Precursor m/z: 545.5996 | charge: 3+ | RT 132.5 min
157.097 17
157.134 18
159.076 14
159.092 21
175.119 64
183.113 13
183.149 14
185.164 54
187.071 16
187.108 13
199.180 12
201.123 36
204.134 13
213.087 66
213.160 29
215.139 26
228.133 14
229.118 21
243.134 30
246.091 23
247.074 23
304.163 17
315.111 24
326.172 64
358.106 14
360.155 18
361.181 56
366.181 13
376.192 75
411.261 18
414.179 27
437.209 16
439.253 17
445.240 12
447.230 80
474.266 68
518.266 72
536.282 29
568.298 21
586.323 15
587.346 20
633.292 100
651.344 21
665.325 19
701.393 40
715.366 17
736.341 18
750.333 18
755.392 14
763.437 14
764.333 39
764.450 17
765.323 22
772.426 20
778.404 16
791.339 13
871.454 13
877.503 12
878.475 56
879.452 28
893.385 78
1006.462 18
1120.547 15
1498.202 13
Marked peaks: y1 = 175.119 | y3 = 376.192 | y4 = 447.230 | y5 = 518.266 | y6 = 633.292 | y7 = 764.333 | y8 = 893.385 | y9 = 1006.462 | b2 = 157.097 | b3 = 304.163 | b8 = 871.454 | internal PDL = 326.172 | internal FPD = 360.155 | internal PDLI = 439.253 | internal PDLIE = 568.298
Ranked matches:
1. GVFPDLIEMDAASNR: confident
PTMs: none | Explained intensity: 38% | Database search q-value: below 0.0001 | Source protein: DNA polymerase III subunit gamma/tau (dnaX, O67707) | Position in protein: 85-99 | Species: Aquifex aeolicus | Neutral mass: 1633.777 Da | Order taken from the database: G1-V2, P4-L6, S13-N14
Likely also present: IASYGEELANLIGER (3+), giving y3 = 361.181 | y4 = 474.266 | y5 = 587.346 | y6 = 701.393 | b7 = 750.333 | y7 = 772.426

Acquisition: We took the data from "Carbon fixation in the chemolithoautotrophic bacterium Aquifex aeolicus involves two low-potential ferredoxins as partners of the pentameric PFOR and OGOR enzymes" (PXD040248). The origin of the sample is Aquifex aeolicus. Cells lysed, total soluble and membrane proteins solubilised in 5% SDS, trypsin digested on S-Trap micro columns; nano-LC C18 (EASY-spray) on Q Exactive Plus, top-10 data-dependent acquisition, Proteome Discoverer/Sequest search. The sample: strain: VF5; material: cells; medium: SME mineral medium with thiosulfate under H2/CO2; time: late exponential phase; extract: total protein extract (5% SDS), S-Trap digestion. The protein sample was treated with trypsin for digestion. MS/MS fragmentation: HCD.